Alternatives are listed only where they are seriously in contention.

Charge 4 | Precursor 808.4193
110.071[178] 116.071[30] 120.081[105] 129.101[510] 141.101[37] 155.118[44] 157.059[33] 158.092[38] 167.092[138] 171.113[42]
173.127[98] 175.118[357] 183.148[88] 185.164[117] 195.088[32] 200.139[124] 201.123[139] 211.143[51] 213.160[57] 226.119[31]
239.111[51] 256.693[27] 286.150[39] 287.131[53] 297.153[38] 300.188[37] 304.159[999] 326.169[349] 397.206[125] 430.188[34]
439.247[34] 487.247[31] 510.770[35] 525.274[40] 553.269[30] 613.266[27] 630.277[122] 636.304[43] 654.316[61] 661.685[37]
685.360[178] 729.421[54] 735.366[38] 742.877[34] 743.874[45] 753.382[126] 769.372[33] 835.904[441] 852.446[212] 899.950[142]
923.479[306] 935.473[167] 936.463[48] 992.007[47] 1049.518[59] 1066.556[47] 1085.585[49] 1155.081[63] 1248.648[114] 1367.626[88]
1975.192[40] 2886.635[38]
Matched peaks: y1 +R (175.118) | y2 +E (304.159) | y5 +PND (630.277) | y12++ (685.360) | y13++ +D (742.877) | y15++ +GE (835.904) | y16++ +K (899.950) | y17++ +A (935.473) | y18++ +I (992.007) | y18+++ (661.685) | y19++ +D (1049.518) | b5 (553.269) | b6 +T (654.316) | b7 +V (753.382) | b8 +V (852.446) | b9 +A (923.479) | b10++ +P (510.770) | b12 +ID (1248.648) | y1-NH3 (158.092) | y2-H2O (286.150) | y2-NH3 (287.131) | b3-H2O (297.153) | b6-H2O (636.304) | b7-H2O (735.366) | a5 (525.274) | int. VA (171.113) | int. SL-CO (173.127) | int. PI-CO (183.148) | int. VL-CO (185.164) | int. AK (200.139) | int. SL (201.123) | int. PI (211.143) | int. VL (213.160) | int. TH (239.111) | int. TVV (300.188) | int. PID (326.169) | int. APID (397.206) | int. KGED (430.188) | immonium H (110.071)
Best hit: (cam)-GSLTHTVVAPIDIAKGEDGVLNVTRPNDER, 65%
Neutral mass: 3229.648 Da

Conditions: Sampled organism(s): Streptomyces coelicolor A3(2). Recorded for this sample: strain: A3(2); material: 70S ribosome fraction; genotype: wblC deletion mutant; treatment: tetracycline; dose: 0.25 µg/ml; time: 2 h. Proteins were subjected to digestion with trypsin. Instrument and fragmentation method: Q Exactive, HCD.